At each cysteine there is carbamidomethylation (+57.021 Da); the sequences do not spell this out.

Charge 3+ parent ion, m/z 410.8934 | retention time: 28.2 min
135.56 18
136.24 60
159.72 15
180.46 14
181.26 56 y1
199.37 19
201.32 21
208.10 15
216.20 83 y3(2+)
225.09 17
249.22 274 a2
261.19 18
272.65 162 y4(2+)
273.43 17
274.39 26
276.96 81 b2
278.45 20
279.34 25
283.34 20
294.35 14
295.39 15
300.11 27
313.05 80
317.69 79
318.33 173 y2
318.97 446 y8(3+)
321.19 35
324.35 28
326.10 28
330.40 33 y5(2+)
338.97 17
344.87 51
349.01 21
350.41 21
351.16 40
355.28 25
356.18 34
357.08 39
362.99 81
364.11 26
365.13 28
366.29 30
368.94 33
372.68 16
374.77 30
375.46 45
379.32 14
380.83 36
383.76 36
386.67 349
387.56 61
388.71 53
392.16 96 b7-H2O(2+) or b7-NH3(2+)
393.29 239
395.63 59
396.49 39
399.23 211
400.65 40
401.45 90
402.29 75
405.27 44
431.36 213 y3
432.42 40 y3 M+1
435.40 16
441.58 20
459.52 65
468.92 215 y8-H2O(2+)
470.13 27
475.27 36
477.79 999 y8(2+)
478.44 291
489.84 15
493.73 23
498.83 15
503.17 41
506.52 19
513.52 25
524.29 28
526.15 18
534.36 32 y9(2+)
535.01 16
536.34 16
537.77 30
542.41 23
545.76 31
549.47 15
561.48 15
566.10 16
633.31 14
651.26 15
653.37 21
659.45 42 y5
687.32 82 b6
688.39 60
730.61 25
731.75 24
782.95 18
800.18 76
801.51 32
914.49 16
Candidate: YIHSADIIHR(+6)
Chance of being right: 99%
PTMs: a heavy SILAC label on R10 | Elemental formula: C49[13C]6H85N17O15 | Calculated monoisotopic mass: 1229.6612 Da | Precursor error: -2.3 ppm | Cleavages seen: 7 of 9 | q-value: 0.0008 | Protein match: Mitogen-activated protein kinase 14 (Mapk14, P47811) | Position in protein: 140-149 | Taxon: Mus musculus | Measured neutral mass: 1229.658 Da | Order not shown by the fragments: H3-A5

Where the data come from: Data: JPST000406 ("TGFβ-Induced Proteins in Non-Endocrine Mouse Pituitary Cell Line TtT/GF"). The sample derives from Mus musculus. Conditions of this sample: strain: TtT/GF; material: cultured cells; silac mix: vehicle (light) and TGFβ (heavy); fraction: fraction 16. The peptides come from proteins digested with trypsin. Mass spectrometer: LTQ Orbitrap. MS2 resolution: low (0.5 m/z tolerance).